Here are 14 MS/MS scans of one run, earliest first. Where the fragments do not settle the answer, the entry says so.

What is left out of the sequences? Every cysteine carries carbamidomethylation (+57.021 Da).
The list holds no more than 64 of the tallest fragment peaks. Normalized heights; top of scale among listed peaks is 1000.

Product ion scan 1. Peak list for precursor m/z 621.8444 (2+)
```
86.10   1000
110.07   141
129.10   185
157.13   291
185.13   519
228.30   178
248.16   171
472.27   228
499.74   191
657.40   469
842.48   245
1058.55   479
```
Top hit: IADTGQGRPVTK (prob. 0.90)
Interpreted peaks: imm L/I (86.10), y1-H2O (129.10), a2 (157.13), b2 (185.13), y2 (248.16), y9²⁺ (472.27), y6 (657.40), y8 (842.48), y10 (1058.55)

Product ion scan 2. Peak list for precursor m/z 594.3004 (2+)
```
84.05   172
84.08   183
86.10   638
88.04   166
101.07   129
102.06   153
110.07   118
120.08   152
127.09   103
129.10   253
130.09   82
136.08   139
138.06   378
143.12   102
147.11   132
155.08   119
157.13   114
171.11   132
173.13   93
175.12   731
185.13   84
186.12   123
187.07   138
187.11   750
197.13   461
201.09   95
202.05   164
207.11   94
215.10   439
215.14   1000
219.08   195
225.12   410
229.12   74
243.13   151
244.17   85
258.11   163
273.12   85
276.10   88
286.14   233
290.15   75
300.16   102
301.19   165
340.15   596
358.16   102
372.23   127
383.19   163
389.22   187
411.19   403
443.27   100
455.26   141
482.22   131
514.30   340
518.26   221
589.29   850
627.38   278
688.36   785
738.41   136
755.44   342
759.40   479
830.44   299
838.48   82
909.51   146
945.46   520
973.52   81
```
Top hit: ELDAAVAEVDR (prob. 0.99)
Interpreted peaks: imm E-H2O (84.05), imm L/I (86.10), imm D (88.04), a1 (102.06), int(AV-CO) (143.12), int(AV) (171.11), y1 (175.12), int(DA) (187.07), int(VD-CO) (187.11), int(AE) (201.09), int(VD) (215.10), a2 (215.14), b2-H2O (225.12), int(LD) (229.12), b2 (243.13), int(DAA) (258.11), y2-NH3 (273.12), y2 (290.15), int(LDA) (300.16), b3-H2O (340.15), b3 (358.16), y3 (389.22), b4-H2O (411.19), b5-H2O (482.22), y4 (518.26), y5 (589.29), y6 (688.36), y7 (759.40), y8 (830.44), y9 (945.46)

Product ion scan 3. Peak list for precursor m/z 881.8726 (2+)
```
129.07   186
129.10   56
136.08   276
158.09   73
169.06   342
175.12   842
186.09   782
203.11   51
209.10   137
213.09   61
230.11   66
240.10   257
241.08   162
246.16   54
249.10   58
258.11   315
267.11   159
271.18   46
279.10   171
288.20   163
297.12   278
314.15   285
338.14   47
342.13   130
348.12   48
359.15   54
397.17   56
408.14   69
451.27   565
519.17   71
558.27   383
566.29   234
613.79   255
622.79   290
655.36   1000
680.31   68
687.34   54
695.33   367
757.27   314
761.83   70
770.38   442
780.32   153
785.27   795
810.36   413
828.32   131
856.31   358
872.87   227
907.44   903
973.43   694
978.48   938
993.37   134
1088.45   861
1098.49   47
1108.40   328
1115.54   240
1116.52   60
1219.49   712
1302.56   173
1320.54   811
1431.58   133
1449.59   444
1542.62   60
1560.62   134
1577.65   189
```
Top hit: GQQETMDYDEDYIR (prob. 0.90)
Interpreted peaks: imm Y (136.08), a2 (158.09), b2-NH3 (169.06), y1 (175.12), b2 (186.09), int(QE-CO) (230.11), int(QE-H2O) (240.10), int(QE) (258.11), y2-NH3 (271.18), int(DY) (279.10), y2 (288.20), b3-NH3 (297.12), b3 (314.15), int(TMD) (348.12), int(QET) (359.15), int(YDE) (408.14), y3 (451.27), y4 (566.29), y5 (695.33), y12-H2O²⁺ (780.32), y6 (810.36), precursor-H2O²⁺ (872.87), y7 (973.43), y8 (1088.45), y9 (1219.49), y10 (1320.54), y11-H2O (1431.58), y11 (1449.59), y12-NH3 (1560.62), y12 (1577.65)

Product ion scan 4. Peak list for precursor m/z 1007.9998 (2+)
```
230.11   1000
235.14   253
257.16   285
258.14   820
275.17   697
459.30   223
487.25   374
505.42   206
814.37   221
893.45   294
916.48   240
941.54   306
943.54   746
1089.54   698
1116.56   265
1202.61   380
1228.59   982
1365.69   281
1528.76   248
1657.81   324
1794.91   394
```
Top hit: TQKEYYLNEQMQAIQK (prob. 0.99)
Interpreted peaks: b2 (230.11), y2-H2O (257.16), y2-NH3 (258.14), y2 (275.17), y4 (459.30), b4 (487.25), b13²⁺ (814.37), y14²⁺ (893.45), y9 (1089.54), y10 (1202.61), y11 (1365.69), y12 (1528.76), y13 (1657.81)

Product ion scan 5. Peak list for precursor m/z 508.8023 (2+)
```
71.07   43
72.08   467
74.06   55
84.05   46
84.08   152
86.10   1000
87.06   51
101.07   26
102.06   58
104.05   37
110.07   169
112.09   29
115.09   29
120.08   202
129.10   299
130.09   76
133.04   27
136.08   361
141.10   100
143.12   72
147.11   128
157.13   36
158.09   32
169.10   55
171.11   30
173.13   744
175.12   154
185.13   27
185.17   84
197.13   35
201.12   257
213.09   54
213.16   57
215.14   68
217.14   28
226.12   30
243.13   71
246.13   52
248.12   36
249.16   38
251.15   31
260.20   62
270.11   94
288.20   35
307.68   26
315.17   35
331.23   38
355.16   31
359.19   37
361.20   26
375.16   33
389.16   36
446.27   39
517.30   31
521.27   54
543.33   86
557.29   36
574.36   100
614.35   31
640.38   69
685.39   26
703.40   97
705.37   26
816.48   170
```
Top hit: SILETAAAIK (prob. 0.99)
Interpreted peaks: imm T (74.06), imm E-H2O (84.05), imm K-NH3 (84.08), imm L/I (86.10), imm E (102.06), y1-H2O (129.10), y1-NH3 (130.09), y1 (147.11), int(AI-CO) (157.13), a2 (173.13), int(AI) (185.13), b2 (201.12), int(LE-CO) (215.14), int(LE) (243.13), y2 (260.20), int(TAAA) (315.17), y3 (331.23), y6 (574.36), y7-H2O (685.39), y7 (703.40), y8 (816.48)

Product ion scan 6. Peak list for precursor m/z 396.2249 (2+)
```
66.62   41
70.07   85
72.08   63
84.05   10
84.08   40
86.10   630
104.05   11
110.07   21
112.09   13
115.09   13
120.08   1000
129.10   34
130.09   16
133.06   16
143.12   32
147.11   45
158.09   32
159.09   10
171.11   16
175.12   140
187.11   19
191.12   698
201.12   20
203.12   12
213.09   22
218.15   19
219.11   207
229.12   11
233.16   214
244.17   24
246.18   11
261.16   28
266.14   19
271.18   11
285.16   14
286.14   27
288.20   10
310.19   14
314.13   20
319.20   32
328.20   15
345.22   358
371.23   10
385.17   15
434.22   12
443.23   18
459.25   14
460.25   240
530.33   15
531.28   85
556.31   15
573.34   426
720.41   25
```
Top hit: AFLDGLR (prob. 0.80); AFIDGLR (prob. 0.15)
Leucine and isoleucine cannot be told apart here.
Interpreted peaks (first sequence): imm L/I (86.10), imm R-NH3 (112.09), imm F (120.08), int(GL-CO) (143.12), y1-NH3 (158.09), int(GL) (171.11), y1 (175.12), a2 (191.12), int(LD-CO) (201.12), b2 (219.11), int(LD) (229.12), int(FL-CO) (233.16), int(FL) (261.16), y2-NH3 (271.18), int(LDG) (286.14), y2 (288.20), y3-NH3 (328.20), y3 (345.22), y4-NH3 (443.23), y4 (460.25), y5-NH3 (556.31), y5 (573.34), y6 (720.41)

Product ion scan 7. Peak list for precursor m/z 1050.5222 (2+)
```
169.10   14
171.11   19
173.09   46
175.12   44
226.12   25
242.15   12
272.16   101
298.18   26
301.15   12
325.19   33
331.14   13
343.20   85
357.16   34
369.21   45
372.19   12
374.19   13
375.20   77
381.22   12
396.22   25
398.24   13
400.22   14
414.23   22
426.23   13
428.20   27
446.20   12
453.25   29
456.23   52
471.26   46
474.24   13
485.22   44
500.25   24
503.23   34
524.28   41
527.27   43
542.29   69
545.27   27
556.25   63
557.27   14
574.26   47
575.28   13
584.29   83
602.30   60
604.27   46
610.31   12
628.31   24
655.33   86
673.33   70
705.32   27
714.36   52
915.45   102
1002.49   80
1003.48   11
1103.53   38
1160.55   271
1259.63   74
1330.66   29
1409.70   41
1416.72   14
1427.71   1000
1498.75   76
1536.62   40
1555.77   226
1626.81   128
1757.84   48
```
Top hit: TAVAMAGAPAVGTSPLTGGDAER (prob. 0.99)
Interpreted peaks: int(AP) (169.10), int(AV) (171.11), b2 (173.09), y1 (175.12), int(GAP) (226.12), int(AVA) (242.15), b3 (272.16), int(SPL) (298.18), b4-H2O (325.19), int(AMAG) (331.14), b4 (343.20), int(PLTG) (369.21), y3 (375.20), int(PAVGT) (426.23), b5-H2O (456.23), b5 (474.24), b6-H2O (527.27), b6 (545.27), b7-H2O (584.29), b7 (602.30), y6 (604.27), b8-H2O (655.33), b8 (673.33), y15²⁺ (714.36), y9 (915.45), y10 (1002.49), y11 (1103.53), y12 (1160.55), y13 (1259.63), y14 (1330.66), y15-H2O (1409.70), y15 (1427.71), y16 (1498.75), y17 (1555.77), y18 (1626.81), y19 (1757.84)

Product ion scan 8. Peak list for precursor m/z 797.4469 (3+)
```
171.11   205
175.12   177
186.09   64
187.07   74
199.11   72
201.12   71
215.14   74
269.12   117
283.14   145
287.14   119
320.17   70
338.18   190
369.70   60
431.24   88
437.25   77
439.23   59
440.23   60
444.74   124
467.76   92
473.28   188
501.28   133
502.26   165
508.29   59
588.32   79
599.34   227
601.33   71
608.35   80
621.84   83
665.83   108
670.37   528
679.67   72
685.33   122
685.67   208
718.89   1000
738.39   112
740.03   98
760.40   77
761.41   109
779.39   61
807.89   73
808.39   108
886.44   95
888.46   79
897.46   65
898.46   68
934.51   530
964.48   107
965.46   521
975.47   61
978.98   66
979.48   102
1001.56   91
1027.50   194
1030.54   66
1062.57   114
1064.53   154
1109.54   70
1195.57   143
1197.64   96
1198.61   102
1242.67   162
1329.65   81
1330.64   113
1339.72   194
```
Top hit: SIHVAHTAALLTLQPVHVPTER (prob. 0.99)
Interpreted peaks: y1 (175.12), b2 (201.12), y2-NH3 (287.14), b3 (338.18), y6²⁺ (369.70), b4 (437.25), b9²⁺ (444.74), y8²⁺ (467.76), b10²⁺ (501.28), y4 (502.26), b5 (508.29), b12-H2O²⁺ (599.34), y5 (601.33), y6 (738.39), b9 (888.46), y8 (934.51), b10 (1001.56), y9 (1062.57)

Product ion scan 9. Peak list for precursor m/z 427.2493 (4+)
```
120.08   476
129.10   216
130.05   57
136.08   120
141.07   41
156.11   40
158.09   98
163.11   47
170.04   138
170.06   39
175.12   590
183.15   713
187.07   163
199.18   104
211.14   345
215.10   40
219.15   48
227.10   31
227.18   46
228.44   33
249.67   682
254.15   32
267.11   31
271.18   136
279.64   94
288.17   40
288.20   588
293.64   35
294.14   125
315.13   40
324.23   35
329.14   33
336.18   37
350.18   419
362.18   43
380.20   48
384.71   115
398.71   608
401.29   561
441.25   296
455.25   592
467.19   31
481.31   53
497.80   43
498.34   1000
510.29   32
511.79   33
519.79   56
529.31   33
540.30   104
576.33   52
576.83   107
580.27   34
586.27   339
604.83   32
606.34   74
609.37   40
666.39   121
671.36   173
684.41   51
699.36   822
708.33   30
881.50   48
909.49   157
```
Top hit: YREHLPLIGEPLLR (prob. 0.99)
Interpreted peaks: imm Y (136.08), y1-NH3 (158.09), y1 (175.12), int(LP-CO) (183.15), int(GE) (187.07), int(LI-CO) (199.18), int(LP) (211.14), int(EP) (227.10), int(LI) (227.18), y4²⁺ (249.67), int(EH) (267.11), y2-NH3 (271.18), y2 (288.20), b4²⁺ (293.64), int(LPL) (324.23), b5²⁺ (350.18), int(EHL-H2O) (362.18), int(EHL) (380.20), b6²⁺ (398.71), y3 (401.29), b7²⁺ (455.25), y4-NH3 (481.31), y4 (498.34), int(PLIGE) (510.29), b8²⁺ (511.79), b9²⁺ (540.30), b4 (586.27), b10²⁺ (604.83), y5-H2O (609.37), y6-H2O (666.39), a5 (671.36), b5 (699.36), a7 (881.50), b7 (909.49)

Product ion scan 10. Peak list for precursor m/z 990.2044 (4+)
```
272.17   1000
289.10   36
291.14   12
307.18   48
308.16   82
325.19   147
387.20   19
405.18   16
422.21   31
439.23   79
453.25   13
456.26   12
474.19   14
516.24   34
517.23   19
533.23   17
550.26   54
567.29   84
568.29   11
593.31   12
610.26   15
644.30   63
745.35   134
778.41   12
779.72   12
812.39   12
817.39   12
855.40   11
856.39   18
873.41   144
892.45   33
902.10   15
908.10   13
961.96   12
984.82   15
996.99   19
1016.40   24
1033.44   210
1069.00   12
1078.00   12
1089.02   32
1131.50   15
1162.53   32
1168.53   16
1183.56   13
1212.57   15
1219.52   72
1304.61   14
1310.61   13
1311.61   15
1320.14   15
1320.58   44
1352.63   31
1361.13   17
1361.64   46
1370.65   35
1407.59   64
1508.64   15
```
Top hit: NPLNQPIDVHGILCPHENATNDTSTWCQTQEDPR (prob. 0.90)
Interpreted peaks: y2 (272.17), int(CQ) (289.10), b3-H2O (307.18), b3-NH3 (308.16), b3 (325.19), y3 (387.20), b4-NH3 (422.21), b4 (439.23), int(PLNQ) (453.25), y4 (516.24), y8²⁺ (517.23), b5-NH3 (550.26), b5 (567.29), b11²⁺ (593.31), y9²⁺ (610.26), y5 (644.30), y6 (745.35), b22³⁺ (817.39), y7-H2O (855.40), y7-NH3 (856.39), y7 (873.41), b8 (892.45), y8-NH3 (1016.40), y8 (1033.44), y9 (1219.52), b24-H2O²⁺ (1310.61), y10 (1320.58), b25-H2O²⁺ (1361.13), b25-NH3²⁺ (1361.64), y11 (1407.59), y12 (1508.64)

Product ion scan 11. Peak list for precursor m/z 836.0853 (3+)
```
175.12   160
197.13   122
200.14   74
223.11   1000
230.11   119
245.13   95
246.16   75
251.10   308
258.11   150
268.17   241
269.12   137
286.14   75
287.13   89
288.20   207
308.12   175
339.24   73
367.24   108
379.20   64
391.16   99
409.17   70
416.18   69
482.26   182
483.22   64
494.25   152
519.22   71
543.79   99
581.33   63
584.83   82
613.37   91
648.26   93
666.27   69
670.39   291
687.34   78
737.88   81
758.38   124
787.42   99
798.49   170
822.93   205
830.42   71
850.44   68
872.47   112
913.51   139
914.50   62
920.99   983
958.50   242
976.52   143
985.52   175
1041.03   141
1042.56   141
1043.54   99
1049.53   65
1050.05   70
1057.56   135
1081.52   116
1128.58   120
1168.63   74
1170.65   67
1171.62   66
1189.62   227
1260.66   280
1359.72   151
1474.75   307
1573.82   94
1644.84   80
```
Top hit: SYGTQEPVAVDVAFEDKGPVELR (prob. 0.99)
Interpreted peaks: y1 (175.12), int(PV) (197.13), a2 (223.11), int(TQ) (230.11), b2 (251.10), int(QE) (258.11), int(PVA) (268.17), int(GTQ-H2O) (269.12), int(AVD) (286.14), int(GTQ) (287.13), y2 (288.20), b3 (308.12), int(PVAV) (367.24), b4-H2O (391.16), b4 (409.17), int(GTQE) (416.18), int(PVAVD) (482.26), b5-H2O (519.22), int(PVAVDV) (581.33), y5 (613.37), b6-H2O (648.26), b6 (666.27), y6 (670.39), y13²⁺ (737.88), y14²⁺ (787.42), y7 (798.49), y15²⁺ (822.93), y16²⁺ (872.47), y8 (913.51), y17²⁺ (920.99), y18-H2O²⁺ (976.52), y18²⁺ (985.52), y19-NH3²⁺ (1041.03), y9 (1042.56), y21²⁺ (1128.58), y10-H2O (1171.62), y10 (1189.62), y11 (1260.66), y12 (1359.72), y13 (1474.75), y14 (1573.82), y15 (1644.84)

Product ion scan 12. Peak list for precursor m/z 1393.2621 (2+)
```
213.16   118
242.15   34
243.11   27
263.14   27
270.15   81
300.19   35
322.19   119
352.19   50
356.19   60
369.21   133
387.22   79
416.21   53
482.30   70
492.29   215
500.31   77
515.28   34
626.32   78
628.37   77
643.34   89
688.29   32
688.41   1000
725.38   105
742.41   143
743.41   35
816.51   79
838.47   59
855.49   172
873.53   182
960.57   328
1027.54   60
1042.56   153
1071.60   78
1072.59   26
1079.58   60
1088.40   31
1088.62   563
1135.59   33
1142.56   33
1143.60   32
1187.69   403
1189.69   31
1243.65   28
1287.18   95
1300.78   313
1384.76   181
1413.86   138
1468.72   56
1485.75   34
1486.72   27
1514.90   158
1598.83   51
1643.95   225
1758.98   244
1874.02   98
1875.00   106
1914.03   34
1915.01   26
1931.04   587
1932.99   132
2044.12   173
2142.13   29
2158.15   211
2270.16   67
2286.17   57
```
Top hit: IVSSLQNLGDDETLLVQSGKPVGIFR (prob. 0.99)
Interpreted peaks: b2 (213.16), int(LQ) (242.15), int(QN) (243.11), b3 (300.19), y2 (322.19), int(LQN) (356.19), b4-H2O (369.21), b4 (387.22), int(SSLQ) (416.21), b5-H2O (482.30), y4 (492.29), b5 (500.31), b6 (628.37), y6 (688.41), b7-NH3 (725.38), b7 (742.41), y7 (816.51), b8-NH3 (838.47), b8 (855.49), y8 (873.53), y9 (960.57), b10 (1027.54), y10-NH3 (1071.60), y20²⁺ (1079.58), y10 (1088.62), b11 (1142.56), y21²⁺ (1143.60), y11 (1187.69), y24²⁺ (1287.18), y12 (1300.78), precursor-NH3²⁺ (1384.76), y13 (1413.86), b14-NH3 (1468.72), b14 (1485.75), y14 (1514.90), b15 (1598.83), y15 (1643.95), y16 (1758.98), y17 (1874.02), y18 (1931.04), y19 (2044.12), y20 (2158.15)

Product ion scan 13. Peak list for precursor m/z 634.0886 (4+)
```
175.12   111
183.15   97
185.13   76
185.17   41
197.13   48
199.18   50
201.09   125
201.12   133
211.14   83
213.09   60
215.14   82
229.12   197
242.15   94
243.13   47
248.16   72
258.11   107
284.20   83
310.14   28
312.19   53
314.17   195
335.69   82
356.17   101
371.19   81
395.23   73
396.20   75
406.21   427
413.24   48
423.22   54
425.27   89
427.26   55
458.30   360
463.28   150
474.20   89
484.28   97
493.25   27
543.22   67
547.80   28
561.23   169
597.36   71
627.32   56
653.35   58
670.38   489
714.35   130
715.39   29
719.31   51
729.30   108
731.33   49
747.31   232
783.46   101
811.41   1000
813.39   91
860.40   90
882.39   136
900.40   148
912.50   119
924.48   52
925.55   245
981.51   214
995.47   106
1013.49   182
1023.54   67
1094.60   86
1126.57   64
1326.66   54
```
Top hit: FAHPLSCSIIAEILGIPSSDIHR (prob. 0.99)
Interpreted peaks: y1 (175.12), int(ILG) (284.20), int(IAE) (314.17), b3 (356.17), y7²⁺ (406.21), int(EILG) (413.24), y3 (425.27), int(IIAE) (427.26), y10²⁺ (547.80), y5 (627.32), y6 (714.35), y7 (811.41), b8-H2O (882.39), b8 (900.40), y8 (924.48), y9 (981.51), b9-H2O (995.47), b9 (1013.49), y10 (1094.60), b10 (1126.57), b12 (1326.66)

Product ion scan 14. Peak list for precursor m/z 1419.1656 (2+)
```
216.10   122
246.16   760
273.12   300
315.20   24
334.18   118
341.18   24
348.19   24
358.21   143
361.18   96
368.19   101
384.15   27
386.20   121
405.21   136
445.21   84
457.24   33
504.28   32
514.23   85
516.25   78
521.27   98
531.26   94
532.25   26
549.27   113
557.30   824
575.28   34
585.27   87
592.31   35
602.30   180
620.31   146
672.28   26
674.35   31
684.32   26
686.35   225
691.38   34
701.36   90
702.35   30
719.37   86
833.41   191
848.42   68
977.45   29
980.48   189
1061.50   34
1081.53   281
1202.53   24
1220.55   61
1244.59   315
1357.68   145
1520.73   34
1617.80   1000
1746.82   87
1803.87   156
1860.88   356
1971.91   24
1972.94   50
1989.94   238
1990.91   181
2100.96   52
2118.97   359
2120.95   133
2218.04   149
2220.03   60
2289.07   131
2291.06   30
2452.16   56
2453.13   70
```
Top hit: SQGLYAVEEGGEPYLYTFFEPVDAR (prob. 0.99)
Interpreted peaks: b2 (216.10), y2 (246.16), b3 (273.12), int(GLY) (334.18), int(LYA) (348.19), a4 (358.21), y3 (361.18), b4-H2O (368.19), b4 (386.20), int(GLYA) (405.21), a5 (521.27), b5-H2O (531.26), b5-NH3 (532.25), b5 (549.27), y5 (557.30), a6 (592.31), b6-H2O (602.30), b6 (620.31), y6 (686.35), a7 (691.38), b7-H2O (701.36), b7-NH3 (702.35), b7 (719.37), y7 (833.41), b8 (848.42), b9 (977.45), y8 (980.48), y9 (1081.53), b12-H2O (1202.53), b12 (1220.55), y10 (1244.59), y11 (1357.68), y12 (1520.73), y13 (1617.80), y14 (1746.82), y15 (1803.87), y16 (1860.88), y17-H2O (1971.91), y17 (1989.94), y18-H2O (2100.96), y18 (2118.97), y19 (2218.04), y20 (2289.07), y21 (2452.16)

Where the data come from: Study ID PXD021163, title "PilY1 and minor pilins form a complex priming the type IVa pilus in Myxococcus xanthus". The material is from Myxococcus xanthus DK 1622. Cells lysed in 2% SLS at 95 °C, reduced (TCEP), alkylated (iodoacetamide), acetone precipitated, trypsin digested, C18 desalted; nanoLC C18 120 min gradient on Q Exactive Plus, data-dependent MS/MS, label-free quantification (iBAQ). Peptides were generated by digestion with trypsin.